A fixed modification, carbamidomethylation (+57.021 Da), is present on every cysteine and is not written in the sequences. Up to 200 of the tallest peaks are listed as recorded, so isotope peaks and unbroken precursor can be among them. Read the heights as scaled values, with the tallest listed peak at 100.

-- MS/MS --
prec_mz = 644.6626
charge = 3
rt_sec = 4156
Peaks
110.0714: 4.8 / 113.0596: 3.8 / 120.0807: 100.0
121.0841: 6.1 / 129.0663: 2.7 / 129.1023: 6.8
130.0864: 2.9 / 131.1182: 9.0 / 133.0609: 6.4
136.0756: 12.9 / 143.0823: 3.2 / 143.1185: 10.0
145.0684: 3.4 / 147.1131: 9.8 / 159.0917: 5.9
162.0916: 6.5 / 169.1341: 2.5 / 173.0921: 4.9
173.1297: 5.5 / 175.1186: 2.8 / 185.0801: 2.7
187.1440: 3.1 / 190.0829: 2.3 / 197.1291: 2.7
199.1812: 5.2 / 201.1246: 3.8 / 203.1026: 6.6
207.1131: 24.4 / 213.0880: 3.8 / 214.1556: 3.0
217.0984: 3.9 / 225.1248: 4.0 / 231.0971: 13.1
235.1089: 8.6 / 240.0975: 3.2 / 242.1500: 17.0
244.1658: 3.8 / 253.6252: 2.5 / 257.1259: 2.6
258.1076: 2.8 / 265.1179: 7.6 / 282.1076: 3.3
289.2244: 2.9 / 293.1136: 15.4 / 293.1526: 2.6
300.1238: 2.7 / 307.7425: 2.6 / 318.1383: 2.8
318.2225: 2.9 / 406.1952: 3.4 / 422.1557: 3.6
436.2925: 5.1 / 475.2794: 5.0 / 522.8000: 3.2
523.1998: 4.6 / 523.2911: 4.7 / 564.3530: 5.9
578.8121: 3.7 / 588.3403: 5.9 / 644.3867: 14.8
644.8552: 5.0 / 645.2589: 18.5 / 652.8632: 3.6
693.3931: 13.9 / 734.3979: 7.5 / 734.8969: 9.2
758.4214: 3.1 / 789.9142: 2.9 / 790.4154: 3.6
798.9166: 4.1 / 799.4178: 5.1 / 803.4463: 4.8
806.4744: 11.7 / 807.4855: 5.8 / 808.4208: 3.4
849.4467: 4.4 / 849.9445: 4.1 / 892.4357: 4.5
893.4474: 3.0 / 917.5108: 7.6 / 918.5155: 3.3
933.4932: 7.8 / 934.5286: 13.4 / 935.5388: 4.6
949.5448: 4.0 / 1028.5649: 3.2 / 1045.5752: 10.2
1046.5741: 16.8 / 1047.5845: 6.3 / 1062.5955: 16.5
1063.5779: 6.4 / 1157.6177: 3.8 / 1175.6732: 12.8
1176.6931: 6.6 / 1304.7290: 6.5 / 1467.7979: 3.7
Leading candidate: FSTEYELQQLEQFK(me)K (high)
PTMs: methylation on K14
Chemical formula: C89H134N20O28
Calculated monoisotopic mass: 1930.9676 Da
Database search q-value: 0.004
Matched peaks: 147.1131 -> y1, 289.2244 -> y2, 436.2925 -> y3, 564.3530 -> y4, 693.3931 -> y5, 806.4744 -> y6, 934.5286 -> y7, 1062.5955 -> y8, 1175.6732 -> y9, 588.3403 -> y9 2+, 1304.7290 -> y10, 652.8632 -> y10 2+, 1467.7979 -> y11, 734.3979 -> y11 2+, 798.9166 -> y12 2+, 849.4467 -> y13 2+, 235.1089 -> b2, 129.1023 -> y1-H2O, 130.0864 -> y1-NH3, 917.5108 -> y7-NH3, 1045.5752 -> y8-NH3, 522.8000 -> y8-H2O 2+, 523.2911 -> y8-NH3 2+, 789.9142 -> y12-H2O 2+, 790.4154 -> y12-NH3 2+, 217.0984 -> b2-H2O, 207.1131 -> a2, 203.1026 -> int. TE-CO, 213.0880 -> int. TE-H2O, 214.1556 -> int. LQ-CO, 231.0971 -> int. TE, 240.0975 -> int. EQ-H2O, 242.1500 -> int. LQ, 257.1259 -> int. QQ, 258.1076 -> int. EQ, 265.1179 -> int. EY-CO, 293.1136 -> int. EY, 406.1952 -> int. YEL, 422.1557 -> int. EYE, 120.0807 -> immonium F, 136.0756 -> immonium Y, 121.0841 -> immonium F isotope, 734.8969 -> y11 2+ isotope, 799.4178 -> y12 2+ isotope, 849.9445 -> y13 2+ isotope, 918.5155 -> y7-NH3 isotope, 935.5388 -> y7 isotope

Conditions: Sampled organism(s): Homo sapiens. Cleavage enzyme: trypsin. Measured on Orbitrap Exploris 480 (HCD).